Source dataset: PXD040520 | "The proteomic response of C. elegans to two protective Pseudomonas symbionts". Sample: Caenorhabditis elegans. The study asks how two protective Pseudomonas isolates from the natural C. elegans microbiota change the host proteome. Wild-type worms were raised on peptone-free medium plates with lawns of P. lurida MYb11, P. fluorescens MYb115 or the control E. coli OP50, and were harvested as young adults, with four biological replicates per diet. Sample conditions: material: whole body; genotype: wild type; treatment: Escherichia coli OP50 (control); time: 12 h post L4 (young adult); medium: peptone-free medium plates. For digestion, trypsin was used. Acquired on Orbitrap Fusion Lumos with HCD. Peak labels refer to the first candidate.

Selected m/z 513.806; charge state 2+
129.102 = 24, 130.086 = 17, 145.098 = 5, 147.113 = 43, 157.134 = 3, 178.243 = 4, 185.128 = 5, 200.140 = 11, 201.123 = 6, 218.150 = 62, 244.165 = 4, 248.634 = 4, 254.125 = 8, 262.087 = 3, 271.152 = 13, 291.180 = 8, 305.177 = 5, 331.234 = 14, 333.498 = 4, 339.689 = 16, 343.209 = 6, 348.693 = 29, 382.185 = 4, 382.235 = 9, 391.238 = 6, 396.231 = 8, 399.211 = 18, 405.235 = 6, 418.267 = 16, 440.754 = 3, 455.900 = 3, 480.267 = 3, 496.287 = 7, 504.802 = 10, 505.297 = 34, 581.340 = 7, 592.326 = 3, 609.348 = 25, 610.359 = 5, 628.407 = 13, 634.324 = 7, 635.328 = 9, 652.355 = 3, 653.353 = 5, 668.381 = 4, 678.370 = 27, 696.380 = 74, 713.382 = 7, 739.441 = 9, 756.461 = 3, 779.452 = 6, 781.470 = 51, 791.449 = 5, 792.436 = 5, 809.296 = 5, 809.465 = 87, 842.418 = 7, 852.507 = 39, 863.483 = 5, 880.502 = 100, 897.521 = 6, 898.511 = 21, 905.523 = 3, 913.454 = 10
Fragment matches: y1-H2O 129.102 | y1-NH3 130.086 | y1 147.113 | internal-LA-CO 157.134 | internal-LA 185.128 | y2-H2O 200.140 | y2-NH3 201.123 | y2 218.150 | b4^2 248.634 | b2-NH3 254.125 | b2 271.152 | b5^2 305.177 | y3 331.234 | b6-H2O^2 339.689 | b6^2 348.693 | b3-NH3 382.185 | b7-H2O^2 396.231 | b3 399.211 | b7^2 405.235 | y4 418.267 | b8^2 440.754 | precursor-H2O^2 504.802 | precursor-NH3^2 505.297 | b5-NH3 592.326 | b5 609.348 | y6 628.407 | a6 668.381 | b6-H2O 678.370 | b6 696.380 | y7-NH3 739.441 | y7 756.461 | a7 781.470 | b7-H2O 791.449 | b7-NH3 792.436 | b7 809.465 | a8 852.507 | b8-NH3 863.483 | b8 880.502
Top candidate: NRQPLSLAK, 99%
Backbone bonds with an ion: 7 of 8
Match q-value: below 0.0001
From protein: Large ribosomal subunit protein eL18 (rpl-18, O45946)
Protein positions: 57-65
Taxon: Caenorhabditis elegans
Observed mass: 1025.597 Da
Order not shown by the fragments: N1-R2